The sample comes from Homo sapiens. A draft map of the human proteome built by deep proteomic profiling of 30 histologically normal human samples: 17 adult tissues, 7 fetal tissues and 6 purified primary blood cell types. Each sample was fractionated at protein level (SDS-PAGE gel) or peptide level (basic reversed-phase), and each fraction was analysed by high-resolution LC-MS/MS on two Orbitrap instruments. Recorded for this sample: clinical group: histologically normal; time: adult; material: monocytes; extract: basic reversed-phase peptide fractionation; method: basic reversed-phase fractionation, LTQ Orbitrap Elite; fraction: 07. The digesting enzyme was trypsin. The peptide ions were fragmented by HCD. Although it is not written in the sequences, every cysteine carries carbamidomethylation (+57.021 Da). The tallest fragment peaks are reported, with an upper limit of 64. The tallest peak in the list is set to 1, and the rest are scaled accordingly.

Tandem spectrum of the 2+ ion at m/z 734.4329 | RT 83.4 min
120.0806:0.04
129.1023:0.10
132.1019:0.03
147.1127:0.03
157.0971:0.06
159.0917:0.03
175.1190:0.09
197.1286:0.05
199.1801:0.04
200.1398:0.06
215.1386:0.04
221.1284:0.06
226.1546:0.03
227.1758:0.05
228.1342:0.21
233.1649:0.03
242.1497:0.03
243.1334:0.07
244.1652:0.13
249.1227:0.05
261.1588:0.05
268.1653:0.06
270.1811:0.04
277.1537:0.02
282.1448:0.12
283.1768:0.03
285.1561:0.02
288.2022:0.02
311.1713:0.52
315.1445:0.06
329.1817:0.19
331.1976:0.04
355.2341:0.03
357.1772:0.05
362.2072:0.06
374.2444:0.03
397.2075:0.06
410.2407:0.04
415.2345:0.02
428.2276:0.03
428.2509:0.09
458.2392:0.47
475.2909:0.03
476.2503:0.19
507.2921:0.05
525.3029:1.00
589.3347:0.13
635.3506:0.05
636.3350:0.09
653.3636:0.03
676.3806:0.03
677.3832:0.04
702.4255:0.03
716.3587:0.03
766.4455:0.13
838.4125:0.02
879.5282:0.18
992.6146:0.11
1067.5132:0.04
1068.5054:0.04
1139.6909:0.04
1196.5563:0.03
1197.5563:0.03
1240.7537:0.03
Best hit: (+43.01)-ALTFLLLQPPSPK [0.99]
Mods: carbamylation on the N-terminus; Calculated monoisotopic mass: 1466.8497 Da; Error: +1.1 ppm; Explained intensity: 82%; Species: Homo sapiens; Measured neutral mass: 1466.851 Da; Order taken from the database: A1-L2
Assignments: F immonium at 120.0806 | y1-H2O at 129.1023 | y1 at 147.1127 | internal LT-H2O at 197.1286 | internal LL-CO at 199.1801 | a2 at 200.1398 | internal LT at 215.1386 | internal TF-CO at 221.1284 | y2-H2O at 226.1546 | internal LL at 227.1758 | b2 at 228.1342 | internal FL-CO at 233.1649 | internal LQ at 242.1497 | y2 at 244.1652 | internal TF at 249.1227 | internal FL at 261.1588 | internal PPS at 282.1448 | b3-H2O at 311.1713 | b3 at 329.1817 | y3 at 331.1976 | internal LLQ at 355.2341 | internal LTF at 362.2072 | internal FLL at 374.2444 | y4-H2O at 410.2407 | y4 at 428.2509 | b4-H2O at 458.2392 | internal LTFL at 475.2909 | b4 at 476.2503 | y5-H2O at 507.2921 | y5 at 525.3029 | b5 at 589.3347 | y6-H2O at 635.3506 | y6-NH3 at 636.3350 | y6 at 653.3636 | b6 at 702.4255 | y7 at 766.4455 | y8 at 879.5282 | y9 at 992.6146 | y10 at 1139.6909